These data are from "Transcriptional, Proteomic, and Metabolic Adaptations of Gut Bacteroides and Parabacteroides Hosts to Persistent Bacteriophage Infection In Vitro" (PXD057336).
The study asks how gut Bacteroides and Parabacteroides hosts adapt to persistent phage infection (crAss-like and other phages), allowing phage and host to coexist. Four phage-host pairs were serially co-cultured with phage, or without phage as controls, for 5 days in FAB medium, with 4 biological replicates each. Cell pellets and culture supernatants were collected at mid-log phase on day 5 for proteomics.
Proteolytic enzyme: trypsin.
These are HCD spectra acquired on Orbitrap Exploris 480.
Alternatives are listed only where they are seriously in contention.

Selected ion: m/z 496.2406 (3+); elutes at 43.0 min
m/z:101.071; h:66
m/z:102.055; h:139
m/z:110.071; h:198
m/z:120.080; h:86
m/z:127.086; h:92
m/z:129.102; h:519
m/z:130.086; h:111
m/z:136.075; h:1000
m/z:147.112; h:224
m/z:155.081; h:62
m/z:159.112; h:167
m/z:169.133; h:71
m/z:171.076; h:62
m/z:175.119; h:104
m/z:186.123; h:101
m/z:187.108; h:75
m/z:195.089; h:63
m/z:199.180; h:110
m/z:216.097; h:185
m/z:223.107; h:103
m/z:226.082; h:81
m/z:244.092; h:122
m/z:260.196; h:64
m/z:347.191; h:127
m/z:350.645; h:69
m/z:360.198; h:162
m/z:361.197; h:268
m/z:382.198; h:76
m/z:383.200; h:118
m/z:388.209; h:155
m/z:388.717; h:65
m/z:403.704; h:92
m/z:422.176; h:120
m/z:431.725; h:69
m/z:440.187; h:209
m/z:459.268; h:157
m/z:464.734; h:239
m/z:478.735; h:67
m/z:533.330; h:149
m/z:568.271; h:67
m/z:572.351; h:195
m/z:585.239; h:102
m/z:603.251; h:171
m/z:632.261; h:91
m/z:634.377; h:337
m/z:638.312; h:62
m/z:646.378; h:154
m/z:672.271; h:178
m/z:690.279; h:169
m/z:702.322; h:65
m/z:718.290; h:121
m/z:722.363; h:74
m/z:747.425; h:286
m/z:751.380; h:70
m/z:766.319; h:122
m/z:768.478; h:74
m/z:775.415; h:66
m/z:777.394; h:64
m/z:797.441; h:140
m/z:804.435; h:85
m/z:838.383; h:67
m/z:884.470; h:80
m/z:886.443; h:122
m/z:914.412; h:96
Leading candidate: HGTGSYSYTTATLK
How sure: probable, 90%
Formula: C65H99N17O23
Monoisotopic mass: 1485.7100 Da
Mass error: -6.7 ppm
Backbone bonds with an ion: 8 of 13
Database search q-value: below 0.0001
Order not shown by the fragments: H1-G2, T3-S5, T10-T12
Identified fragments: imm. H at 110.071 | y1-H2O at 129.102 | y1-NH3 at 130.086 | imm. Y at 136.075 | y1 at 147.112 | b2 at 195.089 | int(GTG) at 216.097 | y2 at 260.196 | b5-H2O at 422.176 | b5 at 440.187 | y5 at 533.330 | b6-H2O at 585.239 | b6 at 603.251 | y6 at 634.377 | y12-NH3^2+ at 638.312 | b7-H2O at 672.271 | b7 at 690.279 | y7 at 797.441 | y8 at 884.470